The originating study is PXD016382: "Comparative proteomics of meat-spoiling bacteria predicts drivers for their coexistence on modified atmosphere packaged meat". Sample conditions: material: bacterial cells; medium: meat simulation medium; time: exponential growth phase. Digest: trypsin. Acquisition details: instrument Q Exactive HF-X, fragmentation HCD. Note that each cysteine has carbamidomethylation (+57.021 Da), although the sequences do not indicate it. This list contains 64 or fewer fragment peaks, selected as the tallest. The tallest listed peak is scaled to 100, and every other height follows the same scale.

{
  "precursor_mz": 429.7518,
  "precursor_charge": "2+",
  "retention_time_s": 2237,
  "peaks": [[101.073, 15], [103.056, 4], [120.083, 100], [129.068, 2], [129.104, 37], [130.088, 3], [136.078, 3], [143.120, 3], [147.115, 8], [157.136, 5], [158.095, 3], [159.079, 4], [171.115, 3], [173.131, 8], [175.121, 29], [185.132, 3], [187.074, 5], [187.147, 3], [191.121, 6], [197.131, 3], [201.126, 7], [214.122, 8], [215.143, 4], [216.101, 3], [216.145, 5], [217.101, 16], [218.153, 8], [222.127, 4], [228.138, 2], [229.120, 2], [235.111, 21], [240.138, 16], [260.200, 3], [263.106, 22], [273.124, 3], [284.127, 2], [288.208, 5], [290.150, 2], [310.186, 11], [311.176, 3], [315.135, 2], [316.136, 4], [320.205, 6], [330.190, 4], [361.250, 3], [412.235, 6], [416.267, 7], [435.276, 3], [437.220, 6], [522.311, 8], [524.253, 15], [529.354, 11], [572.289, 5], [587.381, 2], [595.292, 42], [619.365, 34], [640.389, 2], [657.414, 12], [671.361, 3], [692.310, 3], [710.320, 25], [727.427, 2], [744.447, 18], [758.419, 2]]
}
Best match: [-17.0265]-QKPSFIR
Reliability: 95%
Modified residues: cyclisation to pyroglutamate on the N-terminus | Chemical formula: C40H63N11O10 | Monoisotopic mass: 857.4759 Da | Mass error: +15.3 ppm | Intensity explained: 37% | Cleavages seen: 5 of 6 | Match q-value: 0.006 | Source protein: Chromosome partitioning protein ParB (parB, A0A1D2LMS2) | Location: 233-239
Annotation: 101.073 -> immonium Q | 120.083 -> immonium F | 158.095 -> y1-NH3 | 175.121 -> y1 | 222.127 -> b2-H2O | 240.138 -> b2 | 288.208 -> y2 | 310.186 -> y5^2 | 435.276 -> y3 | 522.311 -> y4 | 619.365 -> y5